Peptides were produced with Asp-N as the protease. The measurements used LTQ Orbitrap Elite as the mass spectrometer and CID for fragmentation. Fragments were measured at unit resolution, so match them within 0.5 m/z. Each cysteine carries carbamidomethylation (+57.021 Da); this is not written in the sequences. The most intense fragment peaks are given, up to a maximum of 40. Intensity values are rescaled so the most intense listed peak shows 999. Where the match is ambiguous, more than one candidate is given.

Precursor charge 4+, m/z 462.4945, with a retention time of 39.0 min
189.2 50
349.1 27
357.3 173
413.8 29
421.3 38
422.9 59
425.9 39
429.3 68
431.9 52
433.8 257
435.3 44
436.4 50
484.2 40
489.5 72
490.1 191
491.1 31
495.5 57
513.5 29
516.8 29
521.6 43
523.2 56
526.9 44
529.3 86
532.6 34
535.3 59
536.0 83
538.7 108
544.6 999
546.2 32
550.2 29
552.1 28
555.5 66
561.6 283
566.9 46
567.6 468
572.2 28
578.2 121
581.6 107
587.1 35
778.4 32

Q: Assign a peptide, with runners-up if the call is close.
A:
1. DTYIREPKEKQRHF (confident, 99%)

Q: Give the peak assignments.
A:
  544.6 y12^3+
  561.6 b13^3+
  490.1 y11^3+
  357.3 y8^3+
  578.2 y13^3+
  535.3 y8^2+
  566.9 b9^2+
  778.4 b6